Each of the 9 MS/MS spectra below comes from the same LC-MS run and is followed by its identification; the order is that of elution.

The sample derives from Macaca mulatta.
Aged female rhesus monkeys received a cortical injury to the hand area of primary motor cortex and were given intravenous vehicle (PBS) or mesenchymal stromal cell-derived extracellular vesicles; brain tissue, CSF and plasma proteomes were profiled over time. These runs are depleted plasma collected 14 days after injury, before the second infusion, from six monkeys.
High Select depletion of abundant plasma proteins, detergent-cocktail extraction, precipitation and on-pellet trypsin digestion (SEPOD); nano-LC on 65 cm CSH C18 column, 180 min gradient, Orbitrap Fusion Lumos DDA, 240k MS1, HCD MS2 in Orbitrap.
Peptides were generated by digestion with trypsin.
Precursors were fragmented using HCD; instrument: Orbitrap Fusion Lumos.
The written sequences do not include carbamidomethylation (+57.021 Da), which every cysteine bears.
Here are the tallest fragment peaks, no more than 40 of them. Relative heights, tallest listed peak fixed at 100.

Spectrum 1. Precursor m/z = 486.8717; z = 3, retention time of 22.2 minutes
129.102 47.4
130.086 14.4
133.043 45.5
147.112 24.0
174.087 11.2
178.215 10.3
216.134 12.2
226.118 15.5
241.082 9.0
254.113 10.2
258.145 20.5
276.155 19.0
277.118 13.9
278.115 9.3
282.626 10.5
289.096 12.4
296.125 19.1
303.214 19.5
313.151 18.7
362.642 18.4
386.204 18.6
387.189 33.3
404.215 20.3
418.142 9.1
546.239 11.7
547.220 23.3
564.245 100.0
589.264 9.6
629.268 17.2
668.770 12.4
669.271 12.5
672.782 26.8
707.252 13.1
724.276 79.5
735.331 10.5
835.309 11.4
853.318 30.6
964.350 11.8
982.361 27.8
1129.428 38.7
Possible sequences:
1) NSKFEECCQEK, 99%
Fragment annotation:
147.11	y1
276.16	y2
404.22	y3
564.25	y4
282.63	y4^2+
724.28	y5
362.64	y5^2+
853.32	y6
982.36	y7
1129.43	y8
629.27	y9^2+
672.78	y10^2+
735.33	b6
129.10	y1-18
130.09	y1-17
258.15	y2-18
386.20	y3-18
387.19	y3-17
546.24	y4-18
547.22	y4-17
707.25	y5-17
835.31	y6-18
964.35	y7-18
313.15	b3-17
589.26	b5-17
174.09	a2
216.13	SK internal
277.12	FE internal
289.10	CQ internal
418.14	CQE internal
133.04	imm. C(cam)

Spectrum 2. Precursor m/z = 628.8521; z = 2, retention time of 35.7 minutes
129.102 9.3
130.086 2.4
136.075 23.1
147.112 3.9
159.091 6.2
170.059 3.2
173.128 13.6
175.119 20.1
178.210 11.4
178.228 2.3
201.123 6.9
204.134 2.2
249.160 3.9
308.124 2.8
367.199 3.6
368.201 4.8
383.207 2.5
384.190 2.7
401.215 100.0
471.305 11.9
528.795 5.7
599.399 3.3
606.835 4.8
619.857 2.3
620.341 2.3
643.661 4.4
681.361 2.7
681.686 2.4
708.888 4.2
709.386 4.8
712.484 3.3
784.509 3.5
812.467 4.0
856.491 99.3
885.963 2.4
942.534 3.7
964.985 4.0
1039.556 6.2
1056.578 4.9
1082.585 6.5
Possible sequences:
1) TVAVRTLDPER, 90%
Fragment annotation:
175.12	y1
401.22	y3
1056.58	y9
528.80	y9^2+
201.12	b2
856.49	b8
1082.59	b10
383.21	y3-18
384.19	y3-17
1039.56	y9-17
173.13	a2
620.34	precursor-17^2+

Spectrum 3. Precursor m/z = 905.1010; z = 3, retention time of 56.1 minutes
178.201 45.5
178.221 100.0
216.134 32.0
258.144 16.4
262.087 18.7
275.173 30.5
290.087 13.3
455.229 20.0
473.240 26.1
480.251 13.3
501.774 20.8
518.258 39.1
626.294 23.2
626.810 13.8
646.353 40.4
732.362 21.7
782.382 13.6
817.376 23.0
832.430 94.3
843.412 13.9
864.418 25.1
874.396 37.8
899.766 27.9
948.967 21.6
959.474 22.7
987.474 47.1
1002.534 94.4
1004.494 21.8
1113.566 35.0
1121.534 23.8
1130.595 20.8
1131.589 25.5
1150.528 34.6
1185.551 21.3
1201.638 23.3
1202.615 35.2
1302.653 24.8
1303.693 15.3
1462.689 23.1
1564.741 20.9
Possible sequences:
1) AGSKESEQGLYTCTAQGIWKNEQK, 99%
Fragment annotation:
275.17	y2
518.26	y4
646.35	y5
832.43	y6
1002.53	y8
501.77	y8^2+
1130.60	y9
1201.64	y10
1462.69	y12
782.38	y13^2+
948.97	y16^2+
1185.55	y20^2+
473.24	b5
817.38	b8
874.40	b9
987.47	b10
1150.53	b11
626.29	b12^2+
258.14	y2-17
1113.57	y9-17
1004.49	y17-17^2+
455.23	b5-18
959.47	a10
216.13	SK internal
262.09	TC internal
1131.59	y9 M+1

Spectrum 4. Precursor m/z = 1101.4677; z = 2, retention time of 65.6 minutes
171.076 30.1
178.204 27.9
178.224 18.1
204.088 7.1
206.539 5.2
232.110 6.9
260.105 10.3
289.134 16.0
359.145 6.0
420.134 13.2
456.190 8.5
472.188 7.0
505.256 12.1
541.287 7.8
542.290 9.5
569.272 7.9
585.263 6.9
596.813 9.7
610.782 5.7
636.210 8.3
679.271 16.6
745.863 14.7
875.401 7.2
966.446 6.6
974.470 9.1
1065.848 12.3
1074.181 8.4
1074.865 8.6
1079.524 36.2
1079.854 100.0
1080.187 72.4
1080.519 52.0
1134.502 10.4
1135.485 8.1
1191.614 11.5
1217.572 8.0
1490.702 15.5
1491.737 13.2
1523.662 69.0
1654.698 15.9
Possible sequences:
1) CVCKMPYECGPSLDVCAR, 90%
Fragment annotation:
505.26	y4
974.47	y9
1134.50	y10
1523.66	y13
1654.70	y14
260.11	b2
420.13	b3
679.27	b5
232.11	a2

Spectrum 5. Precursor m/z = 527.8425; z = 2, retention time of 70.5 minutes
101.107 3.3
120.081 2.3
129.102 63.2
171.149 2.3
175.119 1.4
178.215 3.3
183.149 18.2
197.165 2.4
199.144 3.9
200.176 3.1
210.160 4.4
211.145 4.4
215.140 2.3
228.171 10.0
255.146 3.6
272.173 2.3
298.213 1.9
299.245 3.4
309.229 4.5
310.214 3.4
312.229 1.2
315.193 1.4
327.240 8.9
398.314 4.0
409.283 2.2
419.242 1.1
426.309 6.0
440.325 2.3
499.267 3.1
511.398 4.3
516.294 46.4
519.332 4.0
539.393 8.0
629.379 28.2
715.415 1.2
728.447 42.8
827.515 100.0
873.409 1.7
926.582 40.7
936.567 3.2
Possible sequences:
1) KVVVLPFPR, 99%
Fragment annotation:
175.12	y1
272.17	y2
419.24	y3
516.29	y4
629.38	y5
315.19	y5^2+
728.45	y6
827.52	y7
926.58	y8
228.17	b2
327.24	b3
426.31	b4
539.39	b5
255.15	y2-17
499.27	y4-17
210.16	b2-18
211.15	b2-17
309.23	b3-18
310.21	b3-17
409.28	b4-17
101.11	a1
200.18	a2
299.25	a3
398.31	a4
511.40	a5
519.33	precursor-17^2+
171.15	VV-28 internal
199.14	VV internal
298.21	VVV internal
312.23	VVL internal
120.08	imm. F

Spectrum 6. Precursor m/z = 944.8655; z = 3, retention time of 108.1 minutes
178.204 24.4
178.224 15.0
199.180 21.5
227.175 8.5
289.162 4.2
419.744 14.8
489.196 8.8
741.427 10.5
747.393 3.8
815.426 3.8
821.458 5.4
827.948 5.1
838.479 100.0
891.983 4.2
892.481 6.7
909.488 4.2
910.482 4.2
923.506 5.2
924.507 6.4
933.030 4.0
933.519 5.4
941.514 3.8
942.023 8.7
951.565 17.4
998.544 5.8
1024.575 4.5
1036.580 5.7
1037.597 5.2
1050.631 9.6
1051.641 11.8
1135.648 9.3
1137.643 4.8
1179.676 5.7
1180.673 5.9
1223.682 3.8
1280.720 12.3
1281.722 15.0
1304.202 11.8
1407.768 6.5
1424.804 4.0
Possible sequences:
1) LLSGSNTLHLVSTTKTEVIPPLIENR, 90%
Fragment annotation:
289.16	y2
741.43	y6
838.48	y7
419.74	y7^2+
951.57	y8
1050.63	y9
1179.68	y10
1280.72	y11
227.18	b2
1036.58	b10
1135.65	b11
891.98	b17^2+
941.51	b18^2+
821.46	y7-17
199.18	a2
892.48	b17^2+ M+1
1051.64	y9 M+1
1180.67	y10 M+1
1281.72	y11 M+1

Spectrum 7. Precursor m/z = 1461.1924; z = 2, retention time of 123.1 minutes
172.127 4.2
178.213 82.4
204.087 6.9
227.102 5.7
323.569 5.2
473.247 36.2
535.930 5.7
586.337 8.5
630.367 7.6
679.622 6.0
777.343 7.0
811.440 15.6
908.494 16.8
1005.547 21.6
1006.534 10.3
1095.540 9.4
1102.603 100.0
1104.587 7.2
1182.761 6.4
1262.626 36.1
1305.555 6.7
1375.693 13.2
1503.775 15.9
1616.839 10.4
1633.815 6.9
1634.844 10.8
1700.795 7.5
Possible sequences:
1) WDPEVTCSMAQIQLCPPPPQIPNSR, 90%
Fragment annotation:
473.25	y4
586.34	y5
811.44	y7
908.49	y8
1005.55	y9
1102.60	y10
1262.63	y11
1503.78	y13
1616.84	y14
227.10	PE internal

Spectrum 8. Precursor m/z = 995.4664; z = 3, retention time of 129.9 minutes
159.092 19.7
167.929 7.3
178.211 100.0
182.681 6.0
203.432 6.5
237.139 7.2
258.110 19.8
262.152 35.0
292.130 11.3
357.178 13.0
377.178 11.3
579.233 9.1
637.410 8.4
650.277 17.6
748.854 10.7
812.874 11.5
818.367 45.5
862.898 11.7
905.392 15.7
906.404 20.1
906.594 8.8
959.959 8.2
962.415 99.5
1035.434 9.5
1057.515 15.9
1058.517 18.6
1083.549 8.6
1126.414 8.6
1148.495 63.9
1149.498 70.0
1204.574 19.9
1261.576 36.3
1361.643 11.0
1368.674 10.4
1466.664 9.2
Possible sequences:
1) FSSHVGGSLGQFYQEVLWGSPAASDDSR, 90%
Fragment annotation:
262.15	y2
377.18	y3
579.23	y5
650.28	y6
818.37	y8
905.39	y9
962.42	y10
1148.50	y11
1261.58	y12
1057.52	b11
1204.57	b12
812.87	b15^2+
258.11	QE internal
292.13	YQ internal
357.18	QEV internal
159.09	imm. W
1058.52	b11 M+1
1149.50	y11 M+1

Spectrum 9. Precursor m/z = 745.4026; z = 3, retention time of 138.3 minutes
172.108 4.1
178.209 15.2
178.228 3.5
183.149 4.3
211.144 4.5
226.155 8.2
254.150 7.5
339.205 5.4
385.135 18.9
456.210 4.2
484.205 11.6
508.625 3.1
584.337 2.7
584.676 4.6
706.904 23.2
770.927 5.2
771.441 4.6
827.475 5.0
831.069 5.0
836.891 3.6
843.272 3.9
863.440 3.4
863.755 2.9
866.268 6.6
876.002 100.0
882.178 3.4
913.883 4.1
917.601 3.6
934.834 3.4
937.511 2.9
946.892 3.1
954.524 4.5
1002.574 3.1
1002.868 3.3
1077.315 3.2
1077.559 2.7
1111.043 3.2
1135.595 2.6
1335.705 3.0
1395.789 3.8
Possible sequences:
1) DDPGVPLQPVTPLQLFEGRR, 90%
Fragment annotation:
706.90	y12^2+
770.93	y13^2+
827.48	y14^2+
876.00	y15^2+
1002.57	y18^2+
385.14	b4
484.21	b5
456.21	a5
183.15	PL-28 internal
211.14	PL internal
254.15	PGV internal
339.21	PLQ internal